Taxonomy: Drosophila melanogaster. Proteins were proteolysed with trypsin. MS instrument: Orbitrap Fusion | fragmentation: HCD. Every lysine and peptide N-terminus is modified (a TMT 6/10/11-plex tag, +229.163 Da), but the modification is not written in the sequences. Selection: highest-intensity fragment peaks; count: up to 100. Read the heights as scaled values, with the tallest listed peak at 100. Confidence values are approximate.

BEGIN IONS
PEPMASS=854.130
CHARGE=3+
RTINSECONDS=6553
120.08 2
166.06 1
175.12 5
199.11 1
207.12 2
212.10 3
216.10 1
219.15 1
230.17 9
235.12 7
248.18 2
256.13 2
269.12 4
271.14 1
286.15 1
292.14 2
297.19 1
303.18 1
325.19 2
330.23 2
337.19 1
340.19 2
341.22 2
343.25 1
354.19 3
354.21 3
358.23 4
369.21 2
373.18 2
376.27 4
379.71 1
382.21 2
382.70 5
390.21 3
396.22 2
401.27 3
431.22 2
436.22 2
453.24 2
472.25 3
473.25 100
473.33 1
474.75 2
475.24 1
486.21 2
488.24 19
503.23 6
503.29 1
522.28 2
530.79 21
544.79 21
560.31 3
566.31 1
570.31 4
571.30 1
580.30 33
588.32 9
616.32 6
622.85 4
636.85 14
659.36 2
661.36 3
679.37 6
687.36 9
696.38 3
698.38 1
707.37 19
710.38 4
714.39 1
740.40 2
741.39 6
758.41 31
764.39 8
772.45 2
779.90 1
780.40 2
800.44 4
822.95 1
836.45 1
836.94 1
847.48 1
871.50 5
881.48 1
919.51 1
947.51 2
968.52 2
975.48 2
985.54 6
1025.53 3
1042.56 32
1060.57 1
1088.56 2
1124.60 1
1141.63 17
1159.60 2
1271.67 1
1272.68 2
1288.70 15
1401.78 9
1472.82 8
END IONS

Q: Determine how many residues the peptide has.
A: Peptide length = 22 residues.

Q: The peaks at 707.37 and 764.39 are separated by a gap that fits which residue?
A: Measured gap 57.02 versus residue mass 57.02: a match to glycine (G).

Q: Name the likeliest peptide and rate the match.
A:
1. QDPHGPNIALFVGNLPTGLSQR (secure)

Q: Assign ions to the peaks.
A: 120.08 = imm(F), 175.12 = y1, 199.11 = internal PT, 207.12 = internal PH-CO, 212.10 = internal PN, 216.10 = internal SQ, 230.17 = whole tag, 235.12 = internal PH, 256.13 = internal PTG, 269.12 = internal GPN, 271.14 = internal VGN, 286.15 = y2-NH3, 292.14 = internal PHG, 303.18 = y2, 325.19 = internal PNI, 330.23 = a1, 354.19 = b4++, 358.23 = b1, 369.21 = internal LPTG, 373.18 = y3-NH3, 379.71 = y7++, 382.21 = internal GPNI, 382.70 = b5++, 390.21 = y3, 396.22 = internal PNIA, 431.22 = b6++, 473.25 = b2, 488.24 = b7++, 503.23 = internal PHGPN, 503.29 = y4, 544.79 = b8++, 560.31 = y5, 570.31 = b3, 571.30 = b9-H2O++, 580.30 = b9++, 616.32 = internal PHGPNI, 636.85 = b10++, 661.36 = y6, 679.37 = a4, 707.37 = b4, 710.38 = b11++, 740.40 = y7-H2O, 741.39 = y7-NH3, 758.41 = y7, 764.39 = b5, 836.45 = b14-H2O++, 836.94 = b14-H2O++ 13C, 871.50 = y8, 968.52 = y9-NH3, 975.48 = b7, 985.54 = y9, 1025.53 = y10-NH3, 1042.56 = y10, 1060.57 = a8, 1088.56 = b8, 1124.60 = y11-NH3, 1141.63 = y11, 1159.60 = b9, 1271.67 = y12-NH3, 1272.68 = b10, 1288.70 = y12, 1401.78 = y13, 1472.82 = y14